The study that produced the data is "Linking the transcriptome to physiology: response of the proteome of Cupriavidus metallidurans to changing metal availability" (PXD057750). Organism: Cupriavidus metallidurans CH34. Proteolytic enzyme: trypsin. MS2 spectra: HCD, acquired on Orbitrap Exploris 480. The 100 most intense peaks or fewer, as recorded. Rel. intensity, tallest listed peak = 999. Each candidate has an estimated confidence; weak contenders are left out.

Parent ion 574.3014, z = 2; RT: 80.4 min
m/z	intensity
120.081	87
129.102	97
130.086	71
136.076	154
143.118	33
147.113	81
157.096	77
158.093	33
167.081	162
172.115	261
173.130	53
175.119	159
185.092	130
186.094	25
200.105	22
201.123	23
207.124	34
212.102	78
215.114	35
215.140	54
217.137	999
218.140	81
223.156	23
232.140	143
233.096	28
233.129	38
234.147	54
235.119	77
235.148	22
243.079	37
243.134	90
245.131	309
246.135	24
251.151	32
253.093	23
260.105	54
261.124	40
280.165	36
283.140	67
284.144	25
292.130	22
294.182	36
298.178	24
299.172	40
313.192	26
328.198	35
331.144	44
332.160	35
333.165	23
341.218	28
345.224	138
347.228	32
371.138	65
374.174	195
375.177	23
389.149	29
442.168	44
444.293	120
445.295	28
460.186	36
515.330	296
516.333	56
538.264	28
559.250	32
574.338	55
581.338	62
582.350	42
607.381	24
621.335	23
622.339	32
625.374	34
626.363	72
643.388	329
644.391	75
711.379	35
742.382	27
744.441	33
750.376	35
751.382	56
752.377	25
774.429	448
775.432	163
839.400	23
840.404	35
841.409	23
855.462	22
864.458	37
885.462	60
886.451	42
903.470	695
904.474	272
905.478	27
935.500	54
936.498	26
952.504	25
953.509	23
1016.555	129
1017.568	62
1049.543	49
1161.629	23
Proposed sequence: MLEMQAVIGR (prob. 99%)
Modifications: none
Mass error: -0.6 ppm
Share of listed intensity explained: 64%
Bond coverage: 9 of 9
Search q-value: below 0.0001
Measured neutral mass: 1146.588 Da
Residues whose order the peaks leave open: none
Peak identities: 175.119 is y1 | 232.140 is y2 | 345.224 is y3 | 444.293 is y4 | 515.330 is y5 | 643.388 is y6 | 774.429 is y7 | 903.470 is y8 | 1016.555 is y9 | 245.131 is b2 | 374.174 is b3 | 158.093 is y1-NH3 | 215.114 is y2-NH3 | 328.198 is y3-NH3 | 626.363 is y6-NH3 | 885.462 is y8-H2O | 886.451 is y8-NH3 | 217.137 is a2 | 215.140 is internal LE-CO | 243.134 is internal LE | 260.105 is internal MQ | 299.172 is internal QAV | 331.144 is internal MQA | 341.218 is internal AVIG | 371.138 is internal EMQ-H2O | 389.149 is internal EMQ | 460.186 is internal EMQA | 218.140 is a2 M+1 | 246.135 is b2 M+1 | 375.177 is b3 M+1 | 445.295 is y4 M+1 | 516.333 is y5 M+1 | 644.391 is y6 M+1 | 775.432 is y7 M+1 | 904.474 is y8 M+1 | 905.478 is y8 M+2